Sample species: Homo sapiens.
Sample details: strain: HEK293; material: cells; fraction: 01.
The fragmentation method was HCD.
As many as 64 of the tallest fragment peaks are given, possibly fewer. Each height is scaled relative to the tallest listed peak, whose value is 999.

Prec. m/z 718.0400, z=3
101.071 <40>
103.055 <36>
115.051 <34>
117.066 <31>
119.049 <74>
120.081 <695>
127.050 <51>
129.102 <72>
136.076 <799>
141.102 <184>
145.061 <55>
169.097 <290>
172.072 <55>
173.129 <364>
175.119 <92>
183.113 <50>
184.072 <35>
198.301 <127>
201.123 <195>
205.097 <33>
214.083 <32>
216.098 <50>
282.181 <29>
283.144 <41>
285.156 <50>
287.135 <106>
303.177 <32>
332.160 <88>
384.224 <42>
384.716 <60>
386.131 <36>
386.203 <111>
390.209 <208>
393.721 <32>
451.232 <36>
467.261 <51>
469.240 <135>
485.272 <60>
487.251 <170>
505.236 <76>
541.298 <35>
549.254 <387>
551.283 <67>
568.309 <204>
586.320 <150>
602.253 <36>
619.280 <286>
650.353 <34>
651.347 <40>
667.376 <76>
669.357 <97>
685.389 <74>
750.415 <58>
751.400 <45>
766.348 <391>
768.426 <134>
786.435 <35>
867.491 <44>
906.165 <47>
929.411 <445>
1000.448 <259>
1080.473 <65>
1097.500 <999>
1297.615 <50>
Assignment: (ac)-KTVTNAVVTVPAYFNDSQR
Estimated confidence: 85%
Alternative assignments: (ac)-KTVTNVAVTVPAYFNDSQR (10%)
The peaks leave doubt about the order of one residue pair.
Precursor error: +1.0 ppm
Cleavages seen: 11 of 18
Precursor neutral mass: 2151.098 Da
Order taken from the database: K1-N5, A6-V8, T9-V10
Peaks accounted for for the first candidate: 175.119 y1; 303.177 y2; 390.209 y3; 505.236 y4; 619.280 y5; 766.348 y6; 929.411 y7; 1000.448 y8; 1097.500 y9; 549.254 y9 2+; 1297.615 y11; 586.320 b5; 602.253 y5-NH3; 1080.473 y9-NH3; 568.309 b5-H2O; 141.102 int PA-CO; 169.097 int PA; 173.129 int TV-CO; 183.113 int TV-H2O; 201.123 int TV; 216.098 int TN; 285.156 int NAV; 287.135 int TNA; 332.160 int PAY; 384.224 int NAVV; 386.203 int VTNA; 101.071 Imm-Q; 120.081 Imm-F; 136.076 Imm-Y